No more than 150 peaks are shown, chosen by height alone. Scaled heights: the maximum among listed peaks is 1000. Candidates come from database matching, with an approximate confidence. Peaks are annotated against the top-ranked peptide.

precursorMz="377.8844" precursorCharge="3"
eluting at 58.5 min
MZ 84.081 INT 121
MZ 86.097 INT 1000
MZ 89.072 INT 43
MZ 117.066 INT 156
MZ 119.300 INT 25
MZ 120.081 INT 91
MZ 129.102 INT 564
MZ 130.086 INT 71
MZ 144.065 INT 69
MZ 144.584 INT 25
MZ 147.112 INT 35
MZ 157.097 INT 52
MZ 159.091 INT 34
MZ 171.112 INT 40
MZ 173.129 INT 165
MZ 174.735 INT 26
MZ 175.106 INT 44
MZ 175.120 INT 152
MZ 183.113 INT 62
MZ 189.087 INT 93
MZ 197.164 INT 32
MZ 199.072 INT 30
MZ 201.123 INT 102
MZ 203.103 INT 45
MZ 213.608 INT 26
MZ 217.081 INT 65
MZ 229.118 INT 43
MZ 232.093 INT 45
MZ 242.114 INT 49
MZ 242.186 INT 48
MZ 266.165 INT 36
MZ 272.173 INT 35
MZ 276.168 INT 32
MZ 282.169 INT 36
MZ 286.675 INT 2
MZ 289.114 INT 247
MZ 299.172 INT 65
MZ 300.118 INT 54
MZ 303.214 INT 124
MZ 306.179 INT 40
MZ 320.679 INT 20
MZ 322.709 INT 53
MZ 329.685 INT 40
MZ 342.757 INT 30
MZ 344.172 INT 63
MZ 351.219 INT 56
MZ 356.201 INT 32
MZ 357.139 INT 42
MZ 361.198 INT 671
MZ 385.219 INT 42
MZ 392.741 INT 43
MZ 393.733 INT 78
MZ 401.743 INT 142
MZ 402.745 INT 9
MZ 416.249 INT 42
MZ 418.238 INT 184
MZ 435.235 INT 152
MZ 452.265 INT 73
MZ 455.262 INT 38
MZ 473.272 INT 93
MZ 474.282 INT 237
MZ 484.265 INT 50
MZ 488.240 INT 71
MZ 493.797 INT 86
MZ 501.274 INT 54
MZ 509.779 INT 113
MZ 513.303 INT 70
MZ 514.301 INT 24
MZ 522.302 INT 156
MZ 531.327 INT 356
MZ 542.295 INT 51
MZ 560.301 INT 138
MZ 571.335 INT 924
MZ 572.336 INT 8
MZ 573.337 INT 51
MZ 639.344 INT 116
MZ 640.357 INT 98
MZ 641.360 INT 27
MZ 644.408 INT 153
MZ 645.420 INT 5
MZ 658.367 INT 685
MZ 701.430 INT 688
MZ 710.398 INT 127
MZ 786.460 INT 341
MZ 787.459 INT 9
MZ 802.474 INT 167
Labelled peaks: 147.112 -> y1; 303.214 -> y2; 418.238 -> y3; 531.327 -> y4; 266.165 -> y4(2+); 644.408 -> y5; 322.709 -> y5(2+); 701.430 -> y6; 351.219 -> y6(2+); 802.474 -> y7; 401.743 -> y7(2+); 452.265 -> y8(2+); 509.779 -> y9(2+); 229.118 -> b2; 488.240 -> b5; 129.102 -> y1-18; 130.086 -> y1-17; 392.741 -> y7-18(2+); 484.265 -> b9-18(2+); 201.123 -> a2; 385.219 -> internal IDR; 84.081 -> immonium K-17; 86.097 -> immonium L/I
Top hit: LDTTGLIDRK - confident
PTMs: none
Formula: C48H86N14O17
Calculated monoisotopic mass: 1130.6295 Da
Precursor mass error: +1.6 ppm
Explained intensity: 40%
Backbone bonds with an ion: 9 of 9
Probably mixed in: SGSIKSPIWR (3+), giving 175.120 -> y1; 232.093 -> b3; 361.198 -> y2; 473.272 -> b5; 474.282 -> y3; 560.301 -> b6; 571.335 -> y4; 658.367 -> y5; 786.460 -> y6

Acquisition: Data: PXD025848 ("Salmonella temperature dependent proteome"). organism=Salmonella enterica subsp. enterica serovar Typhimurium str. 14028S. The study examines how Salmonella Typhimurium adapts its proteome to growth outside the host, combining nutrient-rich (LB) or minimal (PCN) medium with growth temperatures from 8 °C to 37 °C. Whole-cell lysates of wild-type cultures at late-log phase were analysed by label-free quantification, with three biological replicates per condition. Each lower temperature was compared with 37 °C in the same medium. Conditions of this sample: strain: 14028s (NCTC 12023); genotype: wild type; material: whole cell lysate; treatment: growth temperature 20 °C; medium: LB medium. Enzyme used for proteolysis: trypsin. The mass spectrometer was Q Exactive.